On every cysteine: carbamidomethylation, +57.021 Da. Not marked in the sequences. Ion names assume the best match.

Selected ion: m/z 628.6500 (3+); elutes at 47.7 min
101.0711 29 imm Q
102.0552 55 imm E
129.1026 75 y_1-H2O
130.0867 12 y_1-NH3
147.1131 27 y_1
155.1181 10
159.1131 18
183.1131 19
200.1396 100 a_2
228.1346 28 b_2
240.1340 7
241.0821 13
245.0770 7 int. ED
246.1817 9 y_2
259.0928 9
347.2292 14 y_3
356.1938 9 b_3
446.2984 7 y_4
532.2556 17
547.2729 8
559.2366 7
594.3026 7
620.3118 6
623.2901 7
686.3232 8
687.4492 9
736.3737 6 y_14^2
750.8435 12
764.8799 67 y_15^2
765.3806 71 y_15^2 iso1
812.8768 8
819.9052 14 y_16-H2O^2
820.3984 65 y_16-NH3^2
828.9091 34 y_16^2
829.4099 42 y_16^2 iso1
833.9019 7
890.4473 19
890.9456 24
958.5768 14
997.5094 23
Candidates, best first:
- NLQGEN(-nh3)EGEDKGAIVTVK, very low, 35%
Observed mass: 1882.928 Da

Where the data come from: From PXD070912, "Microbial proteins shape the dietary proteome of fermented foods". Conditions of this sample: material: tempeh; extract: SDS lysate, S-Trap tryptic peptides. The proteins underwent trypsin digestion. The fragmentation method was HCD, and the measurements were made on Orbitrap Exploris 480.